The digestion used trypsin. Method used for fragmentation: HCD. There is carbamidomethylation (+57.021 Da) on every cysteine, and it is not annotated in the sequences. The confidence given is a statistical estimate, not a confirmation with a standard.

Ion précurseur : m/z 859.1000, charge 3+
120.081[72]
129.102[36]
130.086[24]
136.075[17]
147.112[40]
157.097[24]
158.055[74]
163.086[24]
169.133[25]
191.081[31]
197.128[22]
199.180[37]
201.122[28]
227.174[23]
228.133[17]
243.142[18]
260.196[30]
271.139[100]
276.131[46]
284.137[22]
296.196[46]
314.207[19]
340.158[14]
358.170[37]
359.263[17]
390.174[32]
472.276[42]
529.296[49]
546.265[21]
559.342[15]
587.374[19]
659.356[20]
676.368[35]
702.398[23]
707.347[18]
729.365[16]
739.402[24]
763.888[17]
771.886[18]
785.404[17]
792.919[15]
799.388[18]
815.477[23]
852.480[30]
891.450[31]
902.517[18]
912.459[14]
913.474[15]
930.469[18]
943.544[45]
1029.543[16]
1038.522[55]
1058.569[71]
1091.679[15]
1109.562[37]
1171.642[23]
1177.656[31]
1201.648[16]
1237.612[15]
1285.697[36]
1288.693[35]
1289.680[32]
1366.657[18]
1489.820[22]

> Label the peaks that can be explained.
271.14 [b2] | 158.06 [b1] | 120.08 [immonium F] | 1038.52 [y9] | 529.30 [y5] | 296.20 [int(PVV)] | 472.28 [y4] | 147.11 [y1] | 1109.56 [y10] | 358.17 [b3] | 129.10 [y1-18] | 676.37 [y6] | 891.45 [y8] | 130.09 [y1-17] | 243.14 [a2] | 1366.66 [y12] | 1237.61 [y11] | 340.16 [b3-18]

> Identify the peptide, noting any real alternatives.
(carb)-NLSPVVSNELLEQAFSQFGPVEK
Est. probability: 99%

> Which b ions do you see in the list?
b1, b2 and b3.

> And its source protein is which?
Paraspeckle component 1 (PSPC1, Q8WXF1), residues 162 to 184.